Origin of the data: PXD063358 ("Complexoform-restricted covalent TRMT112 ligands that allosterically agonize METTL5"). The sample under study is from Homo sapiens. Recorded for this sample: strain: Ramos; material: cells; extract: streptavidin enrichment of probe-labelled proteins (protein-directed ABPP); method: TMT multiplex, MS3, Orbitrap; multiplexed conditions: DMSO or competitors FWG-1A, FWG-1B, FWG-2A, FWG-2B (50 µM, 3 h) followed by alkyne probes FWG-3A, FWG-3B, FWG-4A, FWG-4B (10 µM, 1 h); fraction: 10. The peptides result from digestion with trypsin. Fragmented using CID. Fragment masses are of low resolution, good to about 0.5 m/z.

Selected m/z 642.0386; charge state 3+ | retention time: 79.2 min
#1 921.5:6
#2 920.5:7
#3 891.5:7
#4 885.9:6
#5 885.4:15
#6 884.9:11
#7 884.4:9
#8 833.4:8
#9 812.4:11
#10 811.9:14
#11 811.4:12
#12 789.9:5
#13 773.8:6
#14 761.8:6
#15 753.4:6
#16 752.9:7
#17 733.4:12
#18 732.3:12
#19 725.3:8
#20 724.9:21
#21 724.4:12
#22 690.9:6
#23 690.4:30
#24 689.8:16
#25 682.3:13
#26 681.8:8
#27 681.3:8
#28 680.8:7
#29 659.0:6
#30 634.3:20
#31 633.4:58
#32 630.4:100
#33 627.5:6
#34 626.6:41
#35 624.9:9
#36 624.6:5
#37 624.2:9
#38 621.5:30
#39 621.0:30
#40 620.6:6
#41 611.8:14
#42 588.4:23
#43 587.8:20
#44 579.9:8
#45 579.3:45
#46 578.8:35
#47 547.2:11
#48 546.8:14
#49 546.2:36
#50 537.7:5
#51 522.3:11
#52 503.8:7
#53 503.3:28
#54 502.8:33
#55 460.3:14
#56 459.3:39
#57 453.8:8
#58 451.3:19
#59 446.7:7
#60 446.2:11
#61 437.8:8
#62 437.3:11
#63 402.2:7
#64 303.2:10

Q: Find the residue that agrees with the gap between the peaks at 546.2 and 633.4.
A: Measured gap 87.2 versus residue mass 87.0: a match to serine (S).

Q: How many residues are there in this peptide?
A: It has 16 residues.

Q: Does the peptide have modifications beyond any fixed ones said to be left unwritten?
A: Yes; a TMTpro tag on the N-terminus.

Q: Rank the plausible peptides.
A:
  (tmtpro)-VLTTTALSTVSSGVQR | 99%

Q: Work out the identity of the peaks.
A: 303.2 [y2], 402.2 [y3], 459.3 [y4], 546.2 [y5], 633.4 [y6], 732.3 [y7], 833.4 [y8], 920.5 [y9], 891.5 [b6], 689.8 [b11++], 733.4 [b12++], 811.9 [b14++], 460.3 [y4 13C], 634.3 [y6 13C]

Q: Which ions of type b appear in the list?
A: b6, b11, b12 and b14.

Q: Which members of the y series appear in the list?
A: y2, y3, y4, y5, y6, y7, y8 and y9.

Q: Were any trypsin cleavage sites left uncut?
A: None.

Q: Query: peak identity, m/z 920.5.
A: At m/z 920.5 the ion is y9, which denotes the last 9 residues (STVSSGVQR), charge 1+.